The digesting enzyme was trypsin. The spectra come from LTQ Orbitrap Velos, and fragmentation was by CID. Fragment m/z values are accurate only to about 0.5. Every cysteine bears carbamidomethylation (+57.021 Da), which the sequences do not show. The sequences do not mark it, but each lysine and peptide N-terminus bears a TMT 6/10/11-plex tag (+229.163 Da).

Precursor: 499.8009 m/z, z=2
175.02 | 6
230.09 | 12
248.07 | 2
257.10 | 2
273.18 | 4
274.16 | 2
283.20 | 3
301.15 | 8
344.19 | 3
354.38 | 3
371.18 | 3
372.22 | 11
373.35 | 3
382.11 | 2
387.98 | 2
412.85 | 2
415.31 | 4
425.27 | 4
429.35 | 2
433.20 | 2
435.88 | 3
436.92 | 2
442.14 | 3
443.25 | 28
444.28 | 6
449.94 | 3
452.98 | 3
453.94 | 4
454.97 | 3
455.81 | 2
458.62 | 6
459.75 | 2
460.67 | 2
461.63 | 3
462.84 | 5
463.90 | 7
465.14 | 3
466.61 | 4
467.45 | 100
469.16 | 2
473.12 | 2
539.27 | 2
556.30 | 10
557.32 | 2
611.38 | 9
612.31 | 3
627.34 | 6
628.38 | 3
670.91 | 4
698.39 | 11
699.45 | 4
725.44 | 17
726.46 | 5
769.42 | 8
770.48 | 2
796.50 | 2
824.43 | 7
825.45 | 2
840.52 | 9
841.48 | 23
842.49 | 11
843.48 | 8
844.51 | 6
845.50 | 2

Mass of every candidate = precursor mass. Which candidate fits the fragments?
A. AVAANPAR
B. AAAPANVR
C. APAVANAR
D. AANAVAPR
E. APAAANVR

Select B (AAAPANVR). Per candidate, the matched b and y ions number 4 for A, 14 for B, 5 for C, 9 for D and 11 for E.

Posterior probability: 99%
Ion assignments: 175.02 -> y1, 230.09 -> y4++, 257.10 -> y2-NH3, 273.18 -> a1, 274.16 -> y2, 301.15 -> b1, 344.19 -> a2, 371.18 -> y3-NH3, 372.22 -> b2, 373.35 -> b2 M+1, 415.31 -> a3, 425.27 -> b3-H2O, 443.25 -> b3, 444.28 -> b3 M+1, 539.27 -> y5-NH3, 556.30 -> y5, 557.32 -> y5 M+1, 611.38 -> b5, 612.31 -> b5 M+1, 627.34 -> y6, 628.38 -> y6 M+1, 698.39 -> y7, 699.45 -> y7 M+1, 725.44 -> b6, 726.46 -> b6 M+1, 824.43 -> b7, 825.45 -> b7 M+1